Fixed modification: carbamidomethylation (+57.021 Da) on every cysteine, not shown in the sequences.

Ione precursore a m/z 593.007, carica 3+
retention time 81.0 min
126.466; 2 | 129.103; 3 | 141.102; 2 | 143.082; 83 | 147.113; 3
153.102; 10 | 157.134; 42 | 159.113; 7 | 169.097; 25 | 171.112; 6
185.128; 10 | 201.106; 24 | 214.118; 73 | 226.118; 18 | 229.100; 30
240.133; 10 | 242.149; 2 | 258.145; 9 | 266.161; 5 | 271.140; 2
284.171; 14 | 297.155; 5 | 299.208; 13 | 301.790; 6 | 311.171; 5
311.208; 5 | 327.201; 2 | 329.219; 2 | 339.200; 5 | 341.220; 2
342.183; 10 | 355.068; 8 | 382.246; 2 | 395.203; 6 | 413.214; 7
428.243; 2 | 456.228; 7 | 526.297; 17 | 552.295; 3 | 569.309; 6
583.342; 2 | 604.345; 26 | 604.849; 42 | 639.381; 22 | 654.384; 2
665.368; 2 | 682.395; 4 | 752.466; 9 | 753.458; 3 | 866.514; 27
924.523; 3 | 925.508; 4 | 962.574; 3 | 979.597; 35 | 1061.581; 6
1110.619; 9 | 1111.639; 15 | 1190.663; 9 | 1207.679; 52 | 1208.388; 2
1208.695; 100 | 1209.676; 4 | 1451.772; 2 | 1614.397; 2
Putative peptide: AAAIGSVPMINLLLEHK (confident, 99%)
Formula: C80H137N21O22S; Share of listed intensity explained: 65%; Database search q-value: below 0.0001; Protein: Uncharacterized protein (SMACR_00483, A0A8S8ZWY2); Residues: 153-169; Precursor neutral mass: 1775.999 Da; Stretches of unproven order: G5-V7, P8-M9
Peak annotations:
126.466; 2 unassigned | 129.103; 3 y1-H2O | 141.102; 2 unassigned | 143.082; 83 b2 | 147.113; 3 y1
153.102; 10 unassigned | 157.134; 42 internal-AI-CO | 159.113; 7 unassigned | 169.097; 25 unassigned | 171.112; 6 internal-IG
185.128; 10 internal-AI | 201.106; 24 internal-PM-CO | 214.118; 73 b3 | 226.118; 18 unassigned | 229.100; 30 internal-PM
240.133; 10 internal-IGS-H2O | 242.149; 2 internal-AIG | 258.145; 9 internal-IGS | 266.161; 5 y2-H2O | 271.140; 2 unassigned
284.171; 14 y2 | 297.155; 5 unassigned | 299.208; 13 a4 | 301.790; 6 unassigned | 311.171; 5 unassigned
311.208; 5 unassigned | 327.201; 2 b4 | 329.219; 2 unassigned | 339.200; 5 unassigned | 341.220; 2 internal-INL
342.183; 10 internal-PMI | 355.068; 8 unassigned | 382.246; 2 unassigned | 395.203; 6 y3-H2O | 413.214; 7 y3
428.243; 2 unassigned | 456.228; 7 internal-PMIN | 526.297; 17 y4 | 552.295; 3 unassigned | 569.309; 6 internal-PMINL
583.342; 2 unassigned | 604.345; 26 y10++ | 604.849; 42 unassigned | 639.381; 22 y5 | 654.384; 2 unassigned
665.368; 2 unassigned | 682.395; 4 internal-PMINLL | 752.466; 9 y6 | 753.458; 3 unassigned | 866.514; 27 y7
924.523; 3 unassigned | 925.508; 4 unassigned | 962.574; 3 y8-NH3 | 979.597; 35 y8 | 1061.581; 6 unassigned
1110.619; 9 unassigned | 1111.639; 15 unassigned | 1190.663; 9 y10-NH3 | 1207.679; 52 y10 | 1208.388; 2 unassigned
1208.695; 100 unassigned | 1209.676; 4 unassigned | 1451.772; 2 unassigned | 1614.397; 2 unassigned

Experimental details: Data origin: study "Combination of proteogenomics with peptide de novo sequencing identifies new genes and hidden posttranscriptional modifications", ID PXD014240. Sampled organism(s): Sordaria macrospora. Sample conditions: strain: R19027 (wild type); genotype: wild type; genome: PRJNA391581; material: mycelium; time: 7 days; medium: BMM liquid medium; method: trypsin digestion, pH 8. Proteins were proteolysed with trypsin.